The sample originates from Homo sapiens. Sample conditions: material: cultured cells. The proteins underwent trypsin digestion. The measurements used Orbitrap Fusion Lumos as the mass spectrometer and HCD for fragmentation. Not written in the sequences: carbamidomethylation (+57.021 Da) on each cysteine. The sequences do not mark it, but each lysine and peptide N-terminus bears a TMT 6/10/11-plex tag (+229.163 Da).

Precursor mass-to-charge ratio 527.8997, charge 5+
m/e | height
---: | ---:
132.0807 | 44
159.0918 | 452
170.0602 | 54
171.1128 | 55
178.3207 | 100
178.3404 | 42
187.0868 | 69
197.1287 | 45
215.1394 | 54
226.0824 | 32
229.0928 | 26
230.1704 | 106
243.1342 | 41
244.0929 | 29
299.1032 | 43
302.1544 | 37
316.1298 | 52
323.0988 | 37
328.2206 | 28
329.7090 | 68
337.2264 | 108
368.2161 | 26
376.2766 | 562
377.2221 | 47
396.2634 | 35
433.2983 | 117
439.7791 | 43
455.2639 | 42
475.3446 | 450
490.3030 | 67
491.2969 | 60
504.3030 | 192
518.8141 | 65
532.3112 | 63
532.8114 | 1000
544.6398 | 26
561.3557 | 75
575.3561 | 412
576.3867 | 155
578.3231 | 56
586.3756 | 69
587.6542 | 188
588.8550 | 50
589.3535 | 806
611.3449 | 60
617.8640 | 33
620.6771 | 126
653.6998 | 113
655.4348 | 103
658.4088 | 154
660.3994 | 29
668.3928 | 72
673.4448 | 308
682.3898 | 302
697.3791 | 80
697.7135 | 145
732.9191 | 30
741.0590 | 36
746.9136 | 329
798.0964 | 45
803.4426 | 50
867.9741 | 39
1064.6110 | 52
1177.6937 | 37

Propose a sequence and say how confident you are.
KGFSEGLWEIENNPTVK (confidence 0.99)

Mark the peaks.
  159.0918 immonium W
  171.1128 int. GL
  215.1394 int. EI-CO
  226.0824 int. EN-H2O
  229.0928 int. NN
  230.1704 intact tag
  243.1342 int. EI
  244.0929 int. EN
  316.1298 int. WE
  328.2206 y4-H2O²⁺
  337.2264 y4²⁺
  376.2766 y1
  396.2634 b3²⁺
  439.7791 b4²⁺
  475.3446 y2
  504.3030 b5²⁺
  532.8114 b6²⁺
  576.3867 y3
  589.3535 b7²⁺
  655.4348 y4-H2O
  673.4448 y4
  682.3898 b8²⁺
  746.9136 b9²⁺
  867.9741 b11²⁺
  1064.6110 b6
  1177.6937 b7

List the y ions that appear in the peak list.
y1, y2, y3 and y4.

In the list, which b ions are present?
b3, b4, b5, b6, b7, b8, b9 and b11.